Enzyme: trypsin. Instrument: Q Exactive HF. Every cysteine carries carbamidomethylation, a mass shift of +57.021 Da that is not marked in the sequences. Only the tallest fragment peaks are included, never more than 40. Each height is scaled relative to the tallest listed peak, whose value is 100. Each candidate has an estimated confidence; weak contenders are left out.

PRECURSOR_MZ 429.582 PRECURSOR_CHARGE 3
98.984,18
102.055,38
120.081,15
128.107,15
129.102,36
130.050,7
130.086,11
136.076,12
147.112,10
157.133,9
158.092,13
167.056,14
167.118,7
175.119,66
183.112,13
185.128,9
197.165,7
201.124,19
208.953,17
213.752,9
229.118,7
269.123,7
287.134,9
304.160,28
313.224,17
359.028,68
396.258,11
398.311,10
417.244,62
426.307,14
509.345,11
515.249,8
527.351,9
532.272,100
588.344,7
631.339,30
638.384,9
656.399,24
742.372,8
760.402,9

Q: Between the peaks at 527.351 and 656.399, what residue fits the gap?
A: That is a gap of 129.048, so it matches glutamate (E) (residue mass 129.043).

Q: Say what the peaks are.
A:
mz,ion
175.119,y1
304.160,y2
417.244,y3
532.272,y4
631.339,y5
313.224,b3
426.307,b4
527.351,b5
656.399,b6
158.092,y1-NH3
287.134,y2-NH3
515.249,y4-NH3
742.372,y6-H2O
509.345,b5-H2O
638.384,b6-H2O
398.311,a4
157.133,internal LA-CO
185.128,internal LA
201.124,internal EV-CO
229.118,internal EV
102.055,immonium E

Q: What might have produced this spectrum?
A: KLAITEVDLER - confident, 99%

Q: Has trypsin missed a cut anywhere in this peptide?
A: Yes; the enzyme missed 1, after K1.